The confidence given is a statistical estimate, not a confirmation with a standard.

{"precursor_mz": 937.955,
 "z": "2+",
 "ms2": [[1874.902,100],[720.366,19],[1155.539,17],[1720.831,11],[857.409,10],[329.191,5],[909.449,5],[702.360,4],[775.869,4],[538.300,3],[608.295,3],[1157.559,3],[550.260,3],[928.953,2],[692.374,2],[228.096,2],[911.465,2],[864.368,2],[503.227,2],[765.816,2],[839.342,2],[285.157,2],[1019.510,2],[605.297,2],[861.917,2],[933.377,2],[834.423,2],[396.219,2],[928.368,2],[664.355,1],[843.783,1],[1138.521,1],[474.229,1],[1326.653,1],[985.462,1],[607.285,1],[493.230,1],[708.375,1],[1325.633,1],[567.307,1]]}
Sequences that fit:
1. GPP(+15.99)GPQGLP(+15.99)GQP(+15.99)GTAGEPGR - less likely
2. GPP(+15.99)GPQGLP(+15.99)GQPGTAGEP(+15.99)GR - less likely
Positional isomers that this scan does not fully resolve.
Neutral mass: 1873.895 Da
Marked peaks (first sequence):
y3: 329.191
y9: 857.409
y10: 985.462
y10++: 493.230
y12: 1155.539
y14: 1325.633
y16++: 775.869
y18: 1720.831
y19++: 909.449
b6: 550.260
b7: 607.285
b8: 720.366
y12-NH3: 1138.521
b8-H2O: 702.360
a8: 692.374
p-H2O++: 928.953
p: 1874.902

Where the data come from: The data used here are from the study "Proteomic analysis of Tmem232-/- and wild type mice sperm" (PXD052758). Sample organism: Mus musculus. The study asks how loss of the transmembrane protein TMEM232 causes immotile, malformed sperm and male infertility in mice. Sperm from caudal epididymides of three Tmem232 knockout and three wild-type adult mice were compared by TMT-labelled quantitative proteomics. Conditions of this sample: material: sperm from caudal epididymis; time: 8 weeks old; multiplexed genotypes: Tmem232 knockout and wild type. The peptides come from proteins digested with trypsin. The instrument was timsTOF Pro. Fragment m/z values are singly charged equivalents where a charge could be assigned, and as recorded otherwise.